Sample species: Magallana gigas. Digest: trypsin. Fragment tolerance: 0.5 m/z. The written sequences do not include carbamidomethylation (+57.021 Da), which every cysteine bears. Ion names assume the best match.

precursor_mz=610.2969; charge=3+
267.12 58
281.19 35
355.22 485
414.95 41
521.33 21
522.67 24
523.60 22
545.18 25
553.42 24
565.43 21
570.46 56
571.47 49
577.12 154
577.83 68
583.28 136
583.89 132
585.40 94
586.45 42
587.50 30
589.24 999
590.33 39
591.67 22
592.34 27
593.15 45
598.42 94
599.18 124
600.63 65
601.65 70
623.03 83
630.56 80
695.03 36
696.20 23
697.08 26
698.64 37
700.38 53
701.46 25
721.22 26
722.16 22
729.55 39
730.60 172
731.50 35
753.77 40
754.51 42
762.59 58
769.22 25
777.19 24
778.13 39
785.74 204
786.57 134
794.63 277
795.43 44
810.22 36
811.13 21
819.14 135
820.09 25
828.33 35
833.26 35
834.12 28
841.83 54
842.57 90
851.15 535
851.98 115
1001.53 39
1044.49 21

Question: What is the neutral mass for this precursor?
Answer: 1827.869 Da = 3 × (m/z − 1.00728).

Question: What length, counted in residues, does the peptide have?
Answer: Residue count: 15.

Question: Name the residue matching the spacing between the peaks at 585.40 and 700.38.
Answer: The two peaks differ by 114.98; this matches aspartate (D), residue mass 115.03.

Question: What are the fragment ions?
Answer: 553.42 (b5-NH3) | 565.43 (b10++) | 570.46 (b5) | 585.40 (y4) | 586.45 (y4 isotope) | 623.03 (b11++) | 630.56 (y10++) | 695.03 (y11++) | 700.38 (y5) | 701.46 (y5 isotope) | 730.60 (y12++) | 778.13 (b13++) | 785.74 (y13-H2O++ or b7) | 794.63 (y13++) | 851.15 (y14++) | 1001.53 (b9) | 1044.49 (y8)

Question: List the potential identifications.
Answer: KLQAESQSEKDM[Oxidation]YQK (high)

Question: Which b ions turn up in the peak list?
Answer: b5, b9, b10, b11 and b13.

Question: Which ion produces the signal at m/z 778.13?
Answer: For m/z 778.13, the assignment is b13++: the first 13 residues (KLQAESQSEKDMY), charge 2+.

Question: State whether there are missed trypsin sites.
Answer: Number missed: 2, directly after K1 and K10.

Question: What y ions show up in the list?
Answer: y4, y5, y8, y10, y11, y12, y13 and y14.